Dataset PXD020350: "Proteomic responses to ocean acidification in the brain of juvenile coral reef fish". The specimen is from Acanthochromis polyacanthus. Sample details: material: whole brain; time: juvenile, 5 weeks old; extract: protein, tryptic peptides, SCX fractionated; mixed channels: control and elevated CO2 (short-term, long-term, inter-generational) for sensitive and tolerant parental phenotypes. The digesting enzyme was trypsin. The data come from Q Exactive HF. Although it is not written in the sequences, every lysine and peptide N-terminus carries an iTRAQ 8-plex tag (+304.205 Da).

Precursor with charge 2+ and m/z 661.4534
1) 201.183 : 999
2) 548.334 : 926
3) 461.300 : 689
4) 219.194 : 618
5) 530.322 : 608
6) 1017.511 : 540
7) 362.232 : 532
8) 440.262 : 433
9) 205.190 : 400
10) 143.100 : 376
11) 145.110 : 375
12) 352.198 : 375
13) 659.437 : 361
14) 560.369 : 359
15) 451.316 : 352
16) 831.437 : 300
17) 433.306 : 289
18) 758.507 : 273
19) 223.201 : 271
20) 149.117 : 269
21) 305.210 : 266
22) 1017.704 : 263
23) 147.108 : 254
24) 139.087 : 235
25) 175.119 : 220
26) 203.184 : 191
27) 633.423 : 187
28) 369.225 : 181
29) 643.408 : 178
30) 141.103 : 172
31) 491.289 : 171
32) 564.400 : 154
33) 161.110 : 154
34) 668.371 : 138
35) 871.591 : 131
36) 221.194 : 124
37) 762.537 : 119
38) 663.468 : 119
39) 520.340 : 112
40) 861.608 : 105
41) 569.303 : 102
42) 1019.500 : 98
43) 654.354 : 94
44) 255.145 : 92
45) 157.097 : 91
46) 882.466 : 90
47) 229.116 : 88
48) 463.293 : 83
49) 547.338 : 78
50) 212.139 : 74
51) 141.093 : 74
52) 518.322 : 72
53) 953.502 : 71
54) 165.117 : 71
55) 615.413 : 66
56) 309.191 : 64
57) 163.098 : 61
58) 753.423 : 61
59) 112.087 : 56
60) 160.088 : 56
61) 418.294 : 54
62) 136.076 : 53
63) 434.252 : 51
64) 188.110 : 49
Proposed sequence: GVVVVLK
Estimated probability: 99%
Mods: only the fixed ones; Calculated mass: 1320.8954 Da; Mass error: -2.4 ppm; Share of listed intensity explained: 26%; Bond coverage: 6 of 6; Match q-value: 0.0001; Protein match: Large ribosomal subunit protein eL28 (A0A3Q1GUV7); Species: Acanthochromis polyacanthus; Order not shown by the fragments: none
Fragment assignments:
1) 201.183 : 999 unassigned
2) 548.334 : 926 unassigned
3) 461.300 : 689 b2
4) 219.194 : 618 unassigned
5) 530.322 : 608 unassigned
6) 1017.511 : 540 unassigned
7) 362.232 : 532 b1
8) 440.262 : 433 unassigned
9) 205.190 : 400 unassigned
10) 143.100 : 376 unassigned
11) 145.110 : 375 unassigned
12) 352.198 : 375 unassigned
13) 659.437 : 361 b4
14) 560.369 : 359 b3
15) 451.316 : 352 y1
16) 831.437 : 300 unassigned
17) 433.306 : 289 a2
18) 758.507 : 273 b5
19) 223.201 : 271 unassigned
20) 149.117 : 269 unassigned
21) 305.210 : 266 intact tag
22) 1017.704 : 263 unassigned
23) 147.108 : 254 unassigned
24) 139.087 : 235 unassigned
25) 175.119 : 220 unassigned
26) 203.184 : 191 unassigned
27) 633.423 : 187 unassigned
28) 369.225 : 181 unassigned
29) 643.408 : 178 unassigned
30) 141.103 : 172 unassigned
31) 491.289 : 171 unassigned
32) 564.400 : 154 y2
33) 161.110 : 154 unassigned
34) 668.371 : 138 unassigned
35) 871.591 : 131 b6
36) 221.194 : 124 unassigned
37) 762.537 : 119 y4
38) 663.468 : 119 y3
39) 520.340 : 112 unassigned
40) 861.608 : 105 y5
41) 569.303 : 102 unassigned
42) 1019.500 : 98 unassigned
43) 654.354 : 94 unassigned
44) 255.145 : 92 unassigned
45) 157.097 : 91 unassigned
46) 882.466 : 90 unassigned
47) 229.116 : 88 unassigned
48) 463.293 : 83 unassigned
49) 547.338 : 78 unassigned
50) 212.139 : 74 unassigned
51) 141.093 : 74 unassigned
52) 518.322 : 72 unassigned
53) 953.502 : 71 unassigned
54) 165.117 : 71 unassigned
55) 615.413 : 66 unassigned
56) 309.191 : 64 unassigned
57) 163.098 : 61 unassigned
58) 753.423 : 61 unassigned
59) 112.087 : 56 unassigned
60) 160.088 : 56 unassigned
61) 418.294 : 54 unassigned
62) 136.076 : 53 unassigned
63) 434.252 : 51 unassigned
64) 188.110 : 49 unassigned
Probably mixed in: WYVEAPPR, charge 2, m/z 661.36; its peaks: 175.119 y1, 369.225 y3, 440.262 y4, 569.303 y5, 654.354 b2, 668.371 y6, 753.423 b3, 831.437 y7, 882.466 b4, 953.502 b5